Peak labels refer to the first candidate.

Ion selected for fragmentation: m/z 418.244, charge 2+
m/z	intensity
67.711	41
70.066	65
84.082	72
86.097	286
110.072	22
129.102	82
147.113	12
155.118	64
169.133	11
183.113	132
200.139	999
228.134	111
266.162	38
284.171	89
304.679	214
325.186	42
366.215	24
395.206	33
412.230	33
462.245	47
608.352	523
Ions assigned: 70.066 (imm(P)); 84.082 (imm(K-NH3)); 86.097 (imm(L/I)); 110.072 (imm(H)); 129.102 (y(1)-H2O); 147.113 (y(1)); 200.139 (a(2)); 228.134 (b(2)); 266.162 (y(2)-H2O); 284.171 (y(2)); 304.679 (y(5)(2+)); 325.186 (b(3)); 395.206 (y(3)-NH3); 412.230 (y(3)); 462.245 (int. PVQH); 608.352 (y(5))
Candidate: NLPVQHK, probability 99%
PTMs: none
Molecular formula: C37H62N12O10
Calculated mass: 834.4712 Da
Intensity explained: 91%
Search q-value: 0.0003
Neutral mass: 834.473 Da
Order not shown by the fragments: N1-L2

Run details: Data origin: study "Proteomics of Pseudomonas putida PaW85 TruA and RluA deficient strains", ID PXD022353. Sample from Pseudomonas putida KT2440. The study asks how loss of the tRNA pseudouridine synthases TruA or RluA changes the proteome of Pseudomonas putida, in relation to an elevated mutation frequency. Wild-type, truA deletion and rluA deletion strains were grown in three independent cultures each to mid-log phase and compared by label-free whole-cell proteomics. Recorded for this sample: strain: PaW85 (KT2440 isogenic); material: whole cells; genotype: rluA deletion; medium: M9 glucose + casamino acids; time: mid-log phase. Enzyme: trypsin. The mass spectrometer was LTQ Orbitrap XL.